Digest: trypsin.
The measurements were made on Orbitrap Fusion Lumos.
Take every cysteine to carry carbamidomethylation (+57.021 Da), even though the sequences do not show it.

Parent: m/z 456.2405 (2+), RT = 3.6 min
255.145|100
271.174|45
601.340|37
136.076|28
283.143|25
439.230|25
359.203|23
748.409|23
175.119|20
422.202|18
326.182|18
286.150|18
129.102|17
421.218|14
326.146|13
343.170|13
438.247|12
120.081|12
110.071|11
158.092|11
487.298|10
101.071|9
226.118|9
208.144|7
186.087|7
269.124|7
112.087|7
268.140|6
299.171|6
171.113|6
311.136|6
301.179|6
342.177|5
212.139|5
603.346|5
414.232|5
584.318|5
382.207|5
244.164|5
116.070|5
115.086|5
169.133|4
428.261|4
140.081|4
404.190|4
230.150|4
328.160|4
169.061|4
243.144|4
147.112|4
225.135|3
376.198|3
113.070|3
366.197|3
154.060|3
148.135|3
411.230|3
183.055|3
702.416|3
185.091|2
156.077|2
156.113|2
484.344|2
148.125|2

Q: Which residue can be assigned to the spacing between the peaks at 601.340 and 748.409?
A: The gap amounts to 147.069; the matching residue is phenylalanine (F) at residue mass 147.068.

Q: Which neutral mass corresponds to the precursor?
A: 910.466 Da, calculated as (m/z − 1.00728) × 2.

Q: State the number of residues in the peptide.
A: Residue count: 7.

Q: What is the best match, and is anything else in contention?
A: {"YFNKPSR": "98%"}

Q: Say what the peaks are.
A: immonium R-NH3 = 112.087 | immonium F = 120.081 | immonium Y = 136.076 | y1-NH3+ = 158.092 | y1+ = 175.119 | b4-H2O++ = 268.140 | a2+ = 283.143 | b2+ = 311.136 | y3-NH3+ = 342.177 | y3+ = 359.203 | y6-NH3++ = 366.197 | y4+ = 487.298 | y5-NH3+ = 584.318 | y5+ = 601.340 | y6+ = 748.409